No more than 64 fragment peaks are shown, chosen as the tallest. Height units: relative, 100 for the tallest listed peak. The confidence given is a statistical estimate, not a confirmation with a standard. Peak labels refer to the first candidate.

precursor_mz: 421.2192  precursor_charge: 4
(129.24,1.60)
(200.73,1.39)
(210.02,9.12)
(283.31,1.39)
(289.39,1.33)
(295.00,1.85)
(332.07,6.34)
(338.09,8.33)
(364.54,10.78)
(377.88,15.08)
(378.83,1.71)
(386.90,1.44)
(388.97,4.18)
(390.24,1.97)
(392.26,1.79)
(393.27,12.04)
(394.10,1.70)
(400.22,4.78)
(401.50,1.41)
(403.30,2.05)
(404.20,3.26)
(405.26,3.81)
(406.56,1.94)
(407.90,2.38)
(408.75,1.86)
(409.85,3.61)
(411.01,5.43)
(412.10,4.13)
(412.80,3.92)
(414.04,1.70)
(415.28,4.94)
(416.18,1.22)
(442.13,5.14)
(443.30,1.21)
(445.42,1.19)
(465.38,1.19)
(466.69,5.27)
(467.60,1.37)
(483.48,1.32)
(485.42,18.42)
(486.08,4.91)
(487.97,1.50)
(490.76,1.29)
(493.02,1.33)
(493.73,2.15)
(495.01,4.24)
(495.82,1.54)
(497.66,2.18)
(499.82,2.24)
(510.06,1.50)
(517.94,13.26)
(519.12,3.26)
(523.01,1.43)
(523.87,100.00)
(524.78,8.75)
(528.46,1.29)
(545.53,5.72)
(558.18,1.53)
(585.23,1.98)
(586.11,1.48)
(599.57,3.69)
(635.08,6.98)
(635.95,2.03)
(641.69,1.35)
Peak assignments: 338.09 [y8³⁺], 377.88 [y6²⁺], 400.22 [y3], 485.42 [b5 or y13³⁺], 517.94 [y14-H2O³⁺ or y14-NH3³⁺], 523.87 [y14³⁺], 599.57 [y10²⁺], 635.08 [y11²⁺]
Possible identities:
1. (ac)-ADGKAGEEKPEKPQR: 80%
2. none of these: 20%
Observed mass: 1680.848 Da

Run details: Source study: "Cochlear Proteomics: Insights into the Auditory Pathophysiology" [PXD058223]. Sampled organism(s): Mus musculus. Conditions of this sample: strain: BALB/c; material: cochlea. The enzyme used for digestion was trypsin. Instrument used: LTQ Orbitrap Velos. Fragmentation used: CID. Expect fragment mass errors of up to 0.5 m/z.